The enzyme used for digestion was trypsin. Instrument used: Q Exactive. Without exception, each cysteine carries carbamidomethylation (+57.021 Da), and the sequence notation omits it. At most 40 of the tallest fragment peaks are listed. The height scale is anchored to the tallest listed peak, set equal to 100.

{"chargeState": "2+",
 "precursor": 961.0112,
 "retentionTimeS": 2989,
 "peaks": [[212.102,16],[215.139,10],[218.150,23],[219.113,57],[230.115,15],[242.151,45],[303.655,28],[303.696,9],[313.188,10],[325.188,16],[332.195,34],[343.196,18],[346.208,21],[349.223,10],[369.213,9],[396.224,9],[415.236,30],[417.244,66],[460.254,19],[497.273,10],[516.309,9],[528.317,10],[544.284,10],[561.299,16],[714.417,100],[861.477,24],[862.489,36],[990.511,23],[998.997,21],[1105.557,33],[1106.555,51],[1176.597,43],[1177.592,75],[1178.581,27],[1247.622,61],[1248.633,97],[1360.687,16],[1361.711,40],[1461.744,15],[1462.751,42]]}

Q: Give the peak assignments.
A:
y2 +AK 218.150
y3 +Q 346.208
y4 +A 417.244
y5 +V 516.309
y7 +PT 714.417
y8 +F 861.477
y9 +E 990.511
y10 +D 1105.557
y11 +A 1176.597
y12 +A 1247.622
y13 +L 1360.687
y14 +T 1461.744
b2 +FA 219.113
b3 +L 332.195
b4 +Q 460.254
b5 +T 561.299
b5-NH3 544.284
internal QT-H2O 212.102
internal TL 215.139
internal QT 230.115
internal LQ 242.151
internal ALQ 313.188
internal LQT-H2O 325.188
internal LQT 343.196
internal PTVA 369.213
internal PTVAQ 497.273

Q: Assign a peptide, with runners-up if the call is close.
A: FALQTLAADEFPTVAQAK
P(correct): 99%

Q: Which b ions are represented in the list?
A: b2, b3, b4 and b5.

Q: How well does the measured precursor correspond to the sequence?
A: The theoretical m/z is 961.0069, which gives an error of +4.5 ppm.

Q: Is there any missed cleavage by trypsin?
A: None present.